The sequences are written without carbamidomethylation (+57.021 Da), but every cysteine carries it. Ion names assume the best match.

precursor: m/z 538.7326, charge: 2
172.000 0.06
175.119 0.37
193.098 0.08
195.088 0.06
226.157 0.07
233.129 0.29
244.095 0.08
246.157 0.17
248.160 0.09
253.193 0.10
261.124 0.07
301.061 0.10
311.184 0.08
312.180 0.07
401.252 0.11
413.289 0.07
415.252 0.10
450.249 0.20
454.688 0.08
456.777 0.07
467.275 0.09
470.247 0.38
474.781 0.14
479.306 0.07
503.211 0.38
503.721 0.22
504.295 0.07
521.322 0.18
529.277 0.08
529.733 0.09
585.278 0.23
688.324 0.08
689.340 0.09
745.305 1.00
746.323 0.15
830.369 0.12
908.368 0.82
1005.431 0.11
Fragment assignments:
ion	m/z
y6+	745.305
y7+	908.368
y4+	470.247
y8++	503.211
y1+	175.119
int(PY-CO)	233.129
y5+	585.278
y8+	1005.431
precursor-H2O++	529.733
y7++	454.688
int(PY)	261.124
y2+	312.180
Possible peptides:
1. APYCDGTHR | high
Precursor error: +0.1 ppm
Bonds covered: 7 of 8
Residues the ladder does not order: G6-T7

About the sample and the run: This sample is of Mustela nigripes origin. Recorded for this sample: material: semen (pooled by diet group); method: C18 nanoLC 60 min, Orbitrap Exploris 480, data-dependent acquisition. The digesting enzyme was trypsin.